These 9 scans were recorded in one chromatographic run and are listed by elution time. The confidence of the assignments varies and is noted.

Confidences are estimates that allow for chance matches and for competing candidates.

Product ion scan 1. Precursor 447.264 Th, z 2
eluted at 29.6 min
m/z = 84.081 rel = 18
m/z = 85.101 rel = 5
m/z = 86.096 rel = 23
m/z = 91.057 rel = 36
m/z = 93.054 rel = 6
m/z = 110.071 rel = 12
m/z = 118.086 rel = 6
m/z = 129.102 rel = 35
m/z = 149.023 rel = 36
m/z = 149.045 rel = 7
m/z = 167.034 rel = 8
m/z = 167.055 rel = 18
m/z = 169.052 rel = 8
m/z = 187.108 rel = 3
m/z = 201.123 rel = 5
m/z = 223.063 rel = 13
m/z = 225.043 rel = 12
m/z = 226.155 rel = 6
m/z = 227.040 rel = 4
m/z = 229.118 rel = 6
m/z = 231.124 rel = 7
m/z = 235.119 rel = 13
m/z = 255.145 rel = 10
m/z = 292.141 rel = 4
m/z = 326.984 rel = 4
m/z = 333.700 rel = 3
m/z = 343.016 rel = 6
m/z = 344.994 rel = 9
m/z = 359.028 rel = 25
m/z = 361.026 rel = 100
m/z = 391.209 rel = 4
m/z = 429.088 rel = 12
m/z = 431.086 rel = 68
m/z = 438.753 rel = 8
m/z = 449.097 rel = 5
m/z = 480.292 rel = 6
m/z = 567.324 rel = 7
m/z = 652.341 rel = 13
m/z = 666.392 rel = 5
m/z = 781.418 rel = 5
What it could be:
#1 KIPHGVSGV | moderate, 80%
#2 KLLYNRS | very low, 10%
Labelled peaks for the first candidate:
* 86.096 = imm. L/I
* 84.081 = imm. K-NH3
* 652.341 = y7
* 110.071 = imm. H
* 438.753 = prec-NH3^2+
* 118.086 = y1

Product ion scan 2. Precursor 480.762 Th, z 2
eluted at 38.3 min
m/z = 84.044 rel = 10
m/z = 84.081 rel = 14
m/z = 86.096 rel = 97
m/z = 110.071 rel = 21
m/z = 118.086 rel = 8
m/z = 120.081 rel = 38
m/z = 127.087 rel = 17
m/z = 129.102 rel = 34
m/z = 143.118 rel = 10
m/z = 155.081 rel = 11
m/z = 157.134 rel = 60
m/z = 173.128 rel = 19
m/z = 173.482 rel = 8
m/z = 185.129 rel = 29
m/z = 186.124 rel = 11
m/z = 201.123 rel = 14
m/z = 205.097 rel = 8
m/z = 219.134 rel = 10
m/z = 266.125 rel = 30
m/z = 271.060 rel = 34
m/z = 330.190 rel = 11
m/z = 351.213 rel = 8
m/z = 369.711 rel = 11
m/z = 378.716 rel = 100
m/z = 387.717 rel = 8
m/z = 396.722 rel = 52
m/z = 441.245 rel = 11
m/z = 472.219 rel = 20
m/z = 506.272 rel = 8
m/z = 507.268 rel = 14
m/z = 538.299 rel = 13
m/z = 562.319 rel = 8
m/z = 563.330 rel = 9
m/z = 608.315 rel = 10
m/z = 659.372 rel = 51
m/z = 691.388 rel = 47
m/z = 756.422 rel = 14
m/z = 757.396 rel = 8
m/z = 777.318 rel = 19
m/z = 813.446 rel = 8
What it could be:
#1 FGPPGTGKTV | very high, 99%
Calculated monoisotopic mass: 959.5076 Da
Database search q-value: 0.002
Labelled peaks:
* 378.716 = y8^2+
* 659.372 = y7
* 120.081 = imm. F
* 756.422 = y8
* 84.081 = imm. K-NH3
* 201.123 = y2-H2O
* 538.299 = internal PPGTGK
* 369.711 = y8-H2O^2+
* 330.190 = y7^2+
* 441.245 = internal PGTGK
* 219.134 = y2
* 813.446 = y9
* 118.086 = y1
* 562.319 = y6
* 205.097 = b2

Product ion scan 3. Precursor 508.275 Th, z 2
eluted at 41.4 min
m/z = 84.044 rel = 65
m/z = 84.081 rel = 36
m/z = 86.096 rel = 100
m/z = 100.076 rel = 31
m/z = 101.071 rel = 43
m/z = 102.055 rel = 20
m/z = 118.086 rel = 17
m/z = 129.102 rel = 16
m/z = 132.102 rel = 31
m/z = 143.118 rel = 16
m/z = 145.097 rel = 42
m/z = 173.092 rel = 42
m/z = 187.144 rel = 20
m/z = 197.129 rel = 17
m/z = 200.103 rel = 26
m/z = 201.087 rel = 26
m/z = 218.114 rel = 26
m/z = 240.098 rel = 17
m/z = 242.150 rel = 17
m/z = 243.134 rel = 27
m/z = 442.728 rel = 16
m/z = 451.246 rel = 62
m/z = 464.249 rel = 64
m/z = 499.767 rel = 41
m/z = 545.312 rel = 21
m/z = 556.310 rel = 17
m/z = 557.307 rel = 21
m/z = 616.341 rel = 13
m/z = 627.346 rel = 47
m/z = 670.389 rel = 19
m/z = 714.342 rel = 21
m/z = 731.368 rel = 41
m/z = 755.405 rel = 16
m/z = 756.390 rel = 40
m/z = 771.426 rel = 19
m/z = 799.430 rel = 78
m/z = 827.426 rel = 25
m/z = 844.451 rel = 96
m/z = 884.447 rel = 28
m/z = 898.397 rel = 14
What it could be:
#1 KLQDAAEQL | very high, 98%
Calculated monoisotopic mass: 1014.5346 Da
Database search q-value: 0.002
Source protein: Formin-binding protein 4 (FNBP4, Q8N3X1)
Protein's organism: Homo sapiens
Labelled peaks:
* 86.096 = imm. L/I
* 84.044 = imm. E-H2O
* 627.346 = b6
* 101.071 = imm. Q
* 499.767 = prec-NH3^2+
* 756.390 = b7
* 84.081 = imm. K-NH3
* 132.102 = y1
* 884.447 = b8
* 243.134 = y2-NH3
* 102.055 = imm. E
* 556.310 = b5
* 242.150 = y2-H2O
* 442.728 = b8^2+
Looks chimeric with: ATLDRLEQA (2+, m/z 508.77): b2 173.092, y2 218.114, b5 557.307, y5 616.341, b6 670.389, y6 731.368, b7 799.430, y7 844.451

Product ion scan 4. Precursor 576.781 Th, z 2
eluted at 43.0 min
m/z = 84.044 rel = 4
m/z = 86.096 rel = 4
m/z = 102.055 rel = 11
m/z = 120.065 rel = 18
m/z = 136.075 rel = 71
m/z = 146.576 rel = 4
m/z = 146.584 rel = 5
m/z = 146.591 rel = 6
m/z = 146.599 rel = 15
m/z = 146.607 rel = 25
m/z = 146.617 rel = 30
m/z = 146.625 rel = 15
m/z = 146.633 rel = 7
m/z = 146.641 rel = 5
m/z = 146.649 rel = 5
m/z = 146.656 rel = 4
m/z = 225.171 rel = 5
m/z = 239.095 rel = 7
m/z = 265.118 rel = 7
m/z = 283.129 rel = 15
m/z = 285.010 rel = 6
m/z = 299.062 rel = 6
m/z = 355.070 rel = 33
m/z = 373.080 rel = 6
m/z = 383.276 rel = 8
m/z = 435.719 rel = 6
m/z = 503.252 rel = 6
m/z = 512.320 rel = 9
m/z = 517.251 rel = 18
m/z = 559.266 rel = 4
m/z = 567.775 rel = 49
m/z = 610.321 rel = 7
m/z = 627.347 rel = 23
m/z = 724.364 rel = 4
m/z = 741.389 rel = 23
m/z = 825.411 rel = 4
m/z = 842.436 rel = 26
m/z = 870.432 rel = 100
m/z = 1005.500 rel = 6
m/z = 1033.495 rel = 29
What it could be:
#1 RLIEDNEYT | very high, 99%
Calculated monoisotopic mass: 1151.5459 Da
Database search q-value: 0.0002
Labelled peaks:
* 870.432 = b7
* 136.075 = imm. Y
* 567.775 = prec-H2O^2+
* 1033.495 = b8
* 842.436 = a7
* 741.389 = b6
* 627.347 = b5
* 120.065 = y1
* 517.251 = b8^2+
* 283.129 = y2
* 102.055 = y1-H2O
* 512.320 = b4
* 383.276 = b3
* 265.118 = y2-H2O
* 610.321 = b5-NH3
* 435.719 = b7^2+
* 1005.500 = a8
* 724.364 = b6-NH3
* 84.044 = imm. E-H2O
* 86.096 = imm. L/I

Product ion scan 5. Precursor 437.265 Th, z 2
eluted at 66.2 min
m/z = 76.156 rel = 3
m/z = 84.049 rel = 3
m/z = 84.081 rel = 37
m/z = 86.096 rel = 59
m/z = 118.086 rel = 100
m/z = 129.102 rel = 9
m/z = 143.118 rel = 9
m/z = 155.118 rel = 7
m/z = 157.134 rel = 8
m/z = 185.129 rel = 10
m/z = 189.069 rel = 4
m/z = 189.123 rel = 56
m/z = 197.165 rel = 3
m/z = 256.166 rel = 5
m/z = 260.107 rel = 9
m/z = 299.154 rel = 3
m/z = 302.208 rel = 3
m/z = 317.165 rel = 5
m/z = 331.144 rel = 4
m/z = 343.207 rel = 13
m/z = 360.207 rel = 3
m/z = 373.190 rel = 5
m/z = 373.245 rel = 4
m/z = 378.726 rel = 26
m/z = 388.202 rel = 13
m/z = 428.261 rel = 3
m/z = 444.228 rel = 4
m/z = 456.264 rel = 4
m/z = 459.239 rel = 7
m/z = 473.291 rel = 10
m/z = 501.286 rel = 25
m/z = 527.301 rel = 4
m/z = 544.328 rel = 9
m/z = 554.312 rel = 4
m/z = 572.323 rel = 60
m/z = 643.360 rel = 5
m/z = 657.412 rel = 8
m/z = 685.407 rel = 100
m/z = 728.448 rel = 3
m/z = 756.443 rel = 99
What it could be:
#1 KGMAIALAV | very high, 99%
Calculated monoisotopic mass: 872.5154 Da
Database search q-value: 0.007
Source protein: C-X-C motif chemokine 11 (CXCL11, O14625)
Protein's organism: Homo sapiens
Labelled peaks:
* 685.407 = b7
* 118.086 = y1
* 756.443 = b8
* 572.323 = b6
* 86.096 = imm. L/I
* 189.123 = y2
* 84.081 = imm. K-NH3
* 378.726 = b8^2+
* 501.286 = b5
* 388.202 = b4
* 343.207 = b7^2+
* 185.129 = internal AI
* 473.291 = a5
* 544.328 = a6
* 260.107 = internal GMA
* 657.412 = a7
* 157.134 = internal AI-CO
* 256.166 = internal AIA
* 317.165 = b3
* 373.190 = internal GMAI
* 189.069 = internal GM
* 373.245 = y4
* 554.312 = b6-H2O
* 428.261 = prec-H2O^2+
* 299.154 = b3-H2O
* 302.208 = y3
* 728.448 = a8
* 360.207 = a4

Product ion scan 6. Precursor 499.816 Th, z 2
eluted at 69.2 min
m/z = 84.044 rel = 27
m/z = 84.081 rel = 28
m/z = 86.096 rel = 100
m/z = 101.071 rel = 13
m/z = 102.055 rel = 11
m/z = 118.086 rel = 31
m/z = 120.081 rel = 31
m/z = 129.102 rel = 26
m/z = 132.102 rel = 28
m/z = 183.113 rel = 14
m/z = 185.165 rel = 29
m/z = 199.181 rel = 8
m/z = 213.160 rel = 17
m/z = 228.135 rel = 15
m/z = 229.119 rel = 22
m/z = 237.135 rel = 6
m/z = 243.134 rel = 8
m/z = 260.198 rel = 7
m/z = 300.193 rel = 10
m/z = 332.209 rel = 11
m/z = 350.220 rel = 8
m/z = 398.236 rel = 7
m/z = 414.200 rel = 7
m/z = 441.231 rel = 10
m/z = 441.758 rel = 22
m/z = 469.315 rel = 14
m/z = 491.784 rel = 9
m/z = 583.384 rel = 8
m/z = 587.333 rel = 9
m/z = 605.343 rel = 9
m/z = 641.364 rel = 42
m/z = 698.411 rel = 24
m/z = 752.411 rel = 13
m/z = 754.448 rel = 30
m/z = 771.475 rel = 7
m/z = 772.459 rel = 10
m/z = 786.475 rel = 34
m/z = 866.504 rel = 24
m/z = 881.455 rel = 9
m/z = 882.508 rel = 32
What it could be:
#1 VIAADGVLKI | moderate, 75%
#2 LVATKPEKL | very low, 15%
Labelled peaks for the first candidate:
* 86.096 = imm. L/I
* 786.475 = y8
* 185.165 = a2
* 132.102 = y1
* 84.081 = imm. K-NH3
* 698.411 = y7-NH3
* 213.160 = b2
* 260.198 = y2
Looks chimeric with: KLNIGDLQV (2+, m/z 500.30): y1 118.086, b4 469.315, b6 641.364, b7 754.448, b8 882.508

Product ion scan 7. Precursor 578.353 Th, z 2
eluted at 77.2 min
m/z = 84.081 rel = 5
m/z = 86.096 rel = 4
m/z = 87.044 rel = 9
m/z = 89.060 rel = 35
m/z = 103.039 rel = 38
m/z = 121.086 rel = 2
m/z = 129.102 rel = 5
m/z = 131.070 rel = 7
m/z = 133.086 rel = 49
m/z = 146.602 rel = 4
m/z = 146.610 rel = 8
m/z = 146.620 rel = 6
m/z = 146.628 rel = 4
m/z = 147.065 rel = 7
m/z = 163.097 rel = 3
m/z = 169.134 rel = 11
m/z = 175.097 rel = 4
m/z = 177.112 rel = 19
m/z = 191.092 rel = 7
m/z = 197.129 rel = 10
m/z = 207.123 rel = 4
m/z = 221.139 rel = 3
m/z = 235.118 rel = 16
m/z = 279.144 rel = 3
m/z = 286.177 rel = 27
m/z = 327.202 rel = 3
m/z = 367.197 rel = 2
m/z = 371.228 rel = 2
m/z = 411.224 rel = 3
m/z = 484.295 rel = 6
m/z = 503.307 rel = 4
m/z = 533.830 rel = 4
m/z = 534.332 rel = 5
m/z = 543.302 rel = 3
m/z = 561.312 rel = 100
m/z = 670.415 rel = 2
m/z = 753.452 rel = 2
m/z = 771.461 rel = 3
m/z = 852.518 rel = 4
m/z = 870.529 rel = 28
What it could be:
#1 KLLDSITVPVA | very high, 99%
Calculated monoisotopic mass: 1154.6911 Da
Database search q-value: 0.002
Source protein: AP-3 complex subunit beta-1 (AP3B1, O00203)
Protein's organism: Homo sapiens
Labelled peaks:
* 870.529 = b8
* 286.177 = y3
* 484.295 = b9^2+
* 534.332 = b10^2+ 13C
* 84.081 = imm. K-NH3
* 852.518 = b8-H2O
* 533.830 = b10^2+
* 86.096 = imm. L/I
* 771.461 = b7
* 327.202 = b6-NH3^2+
* 670.415 = b6
* 753.452 = b7-H2O

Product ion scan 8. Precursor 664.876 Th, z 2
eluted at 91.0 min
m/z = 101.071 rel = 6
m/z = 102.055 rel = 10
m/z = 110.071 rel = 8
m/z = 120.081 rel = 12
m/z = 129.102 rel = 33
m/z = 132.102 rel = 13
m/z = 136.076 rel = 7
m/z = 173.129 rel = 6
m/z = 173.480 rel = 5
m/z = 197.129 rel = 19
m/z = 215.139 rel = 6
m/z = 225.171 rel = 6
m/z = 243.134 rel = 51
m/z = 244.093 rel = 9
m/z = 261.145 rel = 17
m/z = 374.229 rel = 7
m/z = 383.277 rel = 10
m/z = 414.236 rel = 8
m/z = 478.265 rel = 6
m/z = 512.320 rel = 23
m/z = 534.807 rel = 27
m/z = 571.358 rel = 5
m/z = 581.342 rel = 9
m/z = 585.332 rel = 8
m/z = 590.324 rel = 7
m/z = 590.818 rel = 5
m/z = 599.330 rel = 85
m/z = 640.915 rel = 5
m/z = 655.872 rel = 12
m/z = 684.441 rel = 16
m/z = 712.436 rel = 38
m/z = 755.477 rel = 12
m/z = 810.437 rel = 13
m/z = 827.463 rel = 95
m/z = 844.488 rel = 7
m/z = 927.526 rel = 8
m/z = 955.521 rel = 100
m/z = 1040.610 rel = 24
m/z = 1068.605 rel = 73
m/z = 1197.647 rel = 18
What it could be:
#1 RLLESLDQLEL | very high, 99%
Calculated monoisotopic mass: 1327.7347 Da
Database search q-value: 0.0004
Source protein: BAG family molecular chaperone regulator 2 (BAG2, O95816)
Protein's organism: Homo sapiens
Labelled peaks:
* 955.521 = b8
* 827.463 = b7
* 599.330 = b10^2+
* 1068.605 = b9
* 243.134 = y2-H2O
* 712.436 = b6
* 534.807 = b9^2+
* 1040.610 = a9
* 512.320 = b4
* 1197.647 = b10
* 261.145 = y2
* 684.441 = a6
* 132.102 = y1
* 810.437 = b7-NH3
* 655.872 = prec-H2O^2+
* 102.055 = imm. E
* 383.277 = b3
* 244.093 = internal DQ
* 581.342 = b5-H2O
* 927.526 = a8
* 414.236 = b7^2+
* 374.229 = y3
* 590.324 = b10-H2O^2+
* 478.265 = b8^2+
* 101.071 = imm. Q
* 590.818 = b10-NH3^2+

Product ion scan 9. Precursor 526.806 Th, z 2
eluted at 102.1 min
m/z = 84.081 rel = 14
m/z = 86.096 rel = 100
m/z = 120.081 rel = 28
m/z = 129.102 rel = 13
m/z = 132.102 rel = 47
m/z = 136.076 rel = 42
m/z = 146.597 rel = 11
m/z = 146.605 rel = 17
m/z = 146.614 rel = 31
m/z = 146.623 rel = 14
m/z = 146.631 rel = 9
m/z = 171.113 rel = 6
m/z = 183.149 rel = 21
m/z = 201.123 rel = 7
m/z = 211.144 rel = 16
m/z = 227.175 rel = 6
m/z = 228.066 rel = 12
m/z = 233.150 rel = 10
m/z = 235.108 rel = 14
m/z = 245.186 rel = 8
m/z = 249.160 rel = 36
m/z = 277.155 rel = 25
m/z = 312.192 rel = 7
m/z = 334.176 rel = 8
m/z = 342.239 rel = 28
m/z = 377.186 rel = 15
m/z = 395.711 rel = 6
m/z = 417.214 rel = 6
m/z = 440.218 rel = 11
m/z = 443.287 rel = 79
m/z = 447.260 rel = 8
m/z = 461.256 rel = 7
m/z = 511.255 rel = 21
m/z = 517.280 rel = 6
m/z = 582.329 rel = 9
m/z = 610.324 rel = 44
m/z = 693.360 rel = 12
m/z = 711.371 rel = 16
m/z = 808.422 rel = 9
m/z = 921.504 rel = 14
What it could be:
#1 YIYAVTPLL | very high, 99%
Calculated monoisotopic mass: 1051.5954 Da
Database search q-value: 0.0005
Source protein: Splicing factor 3B subunit 1 (SF3B1, O75533)
Protein's organism: Homo sapiens
Labelled peaks:
* 86.096 = imm. L/I
* 443.287 = y4
* 132.102 = y1
* 610.324 = b5
* 136.076 = imm. Y
* 249.160 = a2
* 342.239 = y3
* 277.155 = b2
* 511.255 = b4
* 183.149 = internal PL-CO
* 211.144 = internal PL
* 711.371 = b6
* 235.108 = internal YA
* 921.504 = b8
* 693.360 = b6-H2O
* 440.218 = b3
* 582.329 = a5
* 808.422 = b7
* 245.186 = y2
* 447.260 = internal IYAV
* 334.176 = internal YAV
* 201.123 = internal VT
* 312.192 = internal TPL
* 227.175 = y2-H2O
* 171.113 = internal AV

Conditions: The specimen is from Homo sapiens. Sample details: run type: fraction series; strain: SK-N-MC expressing HLA-A*02:01; material: cells; health: Ewing sarcoma; treatment: interferon gamma; dose: 100 IU/mL; time: 24 h; extract: HLA class I peptides (bb7.2 immunoprecipitation); fraction: 3. The experiment did not involve protease digestion of the sample. Recorded with HCD fragmentation (instrument: Orbitrap Fusion).